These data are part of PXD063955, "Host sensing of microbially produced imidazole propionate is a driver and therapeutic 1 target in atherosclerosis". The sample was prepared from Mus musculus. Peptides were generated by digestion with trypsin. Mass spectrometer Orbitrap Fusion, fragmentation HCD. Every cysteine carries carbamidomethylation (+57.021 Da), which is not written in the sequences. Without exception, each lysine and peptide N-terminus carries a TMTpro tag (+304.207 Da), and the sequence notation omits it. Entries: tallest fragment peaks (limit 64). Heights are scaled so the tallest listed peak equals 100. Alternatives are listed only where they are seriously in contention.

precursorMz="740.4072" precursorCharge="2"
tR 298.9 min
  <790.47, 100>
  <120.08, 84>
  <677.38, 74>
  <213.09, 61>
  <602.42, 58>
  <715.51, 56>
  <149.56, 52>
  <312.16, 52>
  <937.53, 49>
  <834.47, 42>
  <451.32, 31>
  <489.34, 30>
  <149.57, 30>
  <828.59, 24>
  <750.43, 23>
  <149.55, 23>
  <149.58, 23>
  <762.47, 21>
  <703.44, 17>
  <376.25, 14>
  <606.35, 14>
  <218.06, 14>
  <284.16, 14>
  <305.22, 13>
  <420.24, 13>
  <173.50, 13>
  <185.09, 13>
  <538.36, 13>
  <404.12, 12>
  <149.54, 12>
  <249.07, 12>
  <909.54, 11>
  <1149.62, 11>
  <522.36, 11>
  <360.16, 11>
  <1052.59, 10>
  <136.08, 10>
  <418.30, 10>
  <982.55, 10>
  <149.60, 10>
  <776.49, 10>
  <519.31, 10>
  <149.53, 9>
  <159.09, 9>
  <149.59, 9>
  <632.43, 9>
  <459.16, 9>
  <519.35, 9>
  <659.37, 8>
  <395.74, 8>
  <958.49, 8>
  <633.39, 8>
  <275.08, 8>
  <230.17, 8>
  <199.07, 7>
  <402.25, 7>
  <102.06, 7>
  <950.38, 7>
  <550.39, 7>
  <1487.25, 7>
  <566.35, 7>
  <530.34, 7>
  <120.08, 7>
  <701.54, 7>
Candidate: DVSALFPDVVN
Reliability: 99%
Modified residues: only the fixed ones; Elemental formula: C61[13C]7H107N13[15N]2O21; Calculated monoisotopic mass: 1478.7941 Da; Mass error: +3.8 ppm; Bond coverage: 7 of 10; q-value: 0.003; Protein: AP-1 complex subunit beta-1 (Ap1b1, O35643); Protein positions: 46-56; Precursor neutral mass: 1478.800 Da; Order taken from the database: P7-D8, V9-N11
Interpreted peaks:
120.08,Imm-F
305.22,tag ion
312.16,internal-PDV
360.16,internal-FPD
420.24,b1
519.31,b2
606.35,b3
659.37,b4-H2O
677.38,b4
762.47,a5
790.47,b5
909.54,a6
937.53,b6
1149.62,b8